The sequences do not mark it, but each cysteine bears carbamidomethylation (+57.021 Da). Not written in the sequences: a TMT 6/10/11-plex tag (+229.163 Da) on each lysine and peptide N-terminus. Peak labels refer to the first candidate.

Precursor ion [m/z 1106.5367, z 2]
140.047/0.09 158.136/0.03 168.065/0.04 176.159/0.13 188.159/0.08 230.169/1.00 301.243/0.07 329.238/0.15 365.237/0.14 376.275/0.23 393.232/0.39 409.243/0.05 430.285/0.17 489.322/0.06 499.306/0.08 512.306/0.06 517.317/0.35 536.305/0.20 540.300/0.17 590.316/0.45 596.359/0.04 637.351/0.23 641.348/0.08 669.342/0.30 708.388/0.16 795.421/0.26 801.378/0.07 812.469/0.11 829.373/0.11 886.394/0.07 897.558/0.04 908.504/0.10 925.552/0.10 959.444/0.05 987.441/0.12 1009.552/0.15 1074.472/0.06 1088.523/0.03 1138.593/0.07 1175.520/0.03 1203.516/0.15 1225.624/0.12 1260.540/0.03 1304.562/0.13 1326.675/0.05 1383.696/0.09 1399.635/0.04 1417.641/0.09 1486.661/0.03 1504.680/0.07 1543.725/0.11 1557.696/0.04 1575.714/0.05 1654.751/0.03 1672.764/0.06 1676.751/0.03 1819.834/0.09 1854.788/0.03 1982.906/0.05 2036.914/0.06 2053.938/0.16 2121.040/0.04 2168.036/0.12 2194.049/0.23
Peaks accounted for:
y(1): 376.28
y(2): 536.31
y(3): 637.35
y(4): 708.39
y(5): 795.42
y(6): 908.50
y(7): 1009.55
y(8): 1138.59
y(9): 1225.62
y(10): 1326.68
y(11): 1383.70
y(12): 1543.73
y(13): 1672.76
y(14): 1819.83
b(1): 393.23
b(2): 540.30
b(3): 669.34
b(4): 829.37
b(5): 886.39
b(6): 987.44
b(7): 1074.47
b(8): 1203.52
b(9): 1304.56
b(10): 1417.64
b(11): 1504.68
b(12): 1575.71
b(13): 1676.75
y(13)-H2O: 1654.75
b(10)-H2O: 1399.64
b(11)-H2O: 1486.66
b(12)-H2O: 1557.70
a(1): 365.24
a(2): 512.31
a(3): 641.35
a(4): 801.38
a(6): 959.44
a(8): 1175.52
intact tag: 230.17
Best match: YFECGTSETLSATCK - 99%
PTMs: only the fixed ones | Chemical formula: C89[13C]8H152N20[15N]2O32S2 | Calculated mass: 2211.0594 Da | Bond coverage: 14 of 14 | From protein: Diacylglycerol kinase (NEMVEDRAFT_v1g184530, A7S1H8) | Residues: 545-559 | Precursor neutral mass: 2211.059 Da | Stretches of unproven order: none

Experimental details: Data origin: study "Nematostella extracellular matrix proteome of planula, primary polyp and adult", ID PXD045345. Taxon: Nematostella vectensis. Conditions of this sample: material: decellularized mesoglea (extracellular matrix). Cleavage enzyme: trypsin. MS used: Q Exactive.